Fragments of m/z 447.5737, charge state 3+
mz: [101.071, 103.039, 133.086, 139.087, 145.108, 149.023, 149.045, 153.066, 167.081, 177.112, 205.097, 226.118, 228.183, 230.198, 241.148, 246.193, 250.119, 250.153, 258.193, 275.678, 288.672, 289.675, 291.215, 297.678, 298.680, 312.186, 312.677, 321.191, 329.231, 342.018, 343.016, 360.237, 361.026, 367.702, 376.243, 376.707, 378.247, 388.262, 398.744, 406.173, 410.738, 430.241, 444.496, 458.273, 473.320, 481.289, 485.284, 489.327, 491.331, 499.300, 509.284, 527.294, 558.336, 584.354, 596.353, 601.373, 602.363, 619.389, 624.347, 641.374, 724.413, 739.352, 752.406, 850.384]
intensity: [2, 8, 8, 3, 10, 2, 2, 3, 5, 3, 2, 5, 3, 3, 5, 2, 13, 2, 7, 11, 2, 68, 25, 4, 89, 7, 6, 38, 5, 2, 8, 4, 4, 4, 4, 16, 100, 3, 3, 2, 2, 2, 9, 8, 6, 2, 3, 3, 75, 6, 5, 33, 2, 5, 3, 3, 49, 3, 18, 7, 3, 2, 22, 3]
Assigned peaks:
* 291.215 = y1 +K(itraq4)
* 378.247 = y2 +S
* 491.331 = y3 +L
* 619.389 = y4 +Q
* 258.193 = b1 +(itraq4)-L
* 329.231 = b2 +A
* 458.273 = b3 +E
* 850.384 = b6 +S(ph)PQ
* 360.237 = y2-H2O
* 473.320 = y3-H2O
* 601.373 = y4-H2O
* 602.363 = y4-NH3
* 527.294 = b4-H3PO4
* 624.347 = b5-H3PO4
* 752.406 = b6-H3PO4
* 230.198 = a1
* 226.118 = int PQ
* 101.071 = Imm-Q
* 145.108 = cleaved tag
ID: (itraq4)-LAES(ph)PQLSK(itraq4) (high, 99%)
Mods: an iTRAQ 4-plex tag on the N-terminus, phosphorylation on S4 and an iTRAQ 4-plex tag on K9 | Explained intensity: 50% | Backbone bonds with an ion: 7 of 8 | Taxon: Homo sapiens | Neutral mass: 1339.699 Da | Residues whose order the peaks leave open: S4-P5

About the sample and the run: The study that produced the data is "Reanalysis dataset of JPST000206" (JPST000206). Source species: Homo sapiens. Recorded for this sample: strain: HCT116; material: cells; extract: IMAC phosphopeptide enrichment; itraq mix: metastatic clone (116, 117) and non-metastatic parent clone (114, 115). The sample was digested using trypsin. The spectra were recorded on LTQ Orbitrap Velos.